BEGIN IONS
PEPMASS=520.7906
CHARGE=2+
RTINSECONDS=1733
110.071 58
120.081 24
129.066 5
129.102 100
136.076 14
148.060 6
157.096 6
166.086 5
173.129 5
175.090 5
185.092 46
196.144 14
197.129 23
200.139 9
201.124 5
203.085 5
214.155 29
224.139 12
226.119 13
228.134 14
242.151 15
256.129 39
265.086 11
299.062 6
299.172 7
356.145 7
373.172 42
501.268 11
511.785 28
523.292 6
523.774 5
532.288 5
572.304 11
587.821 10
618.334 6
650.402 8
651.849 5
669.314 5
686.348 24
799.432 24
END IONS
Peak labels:
y3 373.172
a2 214.155
precursor-H2O 2+ 511.785
y6 686.348
y7 799.432
b2 242.151
b2-H2O 224.139
y4 501.268
y5 572.304
b6-H2O 650.402
y3-NH3 356.145
internal-LNA 299.172
y1 148.060
b5-NH3 523.292
Call: QLLNAKPQE
ID confidence: confident, 99%
Precursor error: +0.4 ppm | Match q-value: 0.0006 | Protein match: Isoleucine--tRNA ligase, cytoplasmic (IARS1, P41252) | Location: 1177-1185 | Organism: Homo sapiens | Neutral mass: 1039.567 Da

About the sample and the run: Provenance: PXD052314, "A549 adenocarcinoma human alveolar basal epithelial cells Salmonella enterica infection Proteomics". The study covers Escherichia coli and Homo sapiens. Proteolytic digestion was not part of the sample preparation. Mass spectrometer: Orbitrap Exploris 480. Fragmentation method: HCD.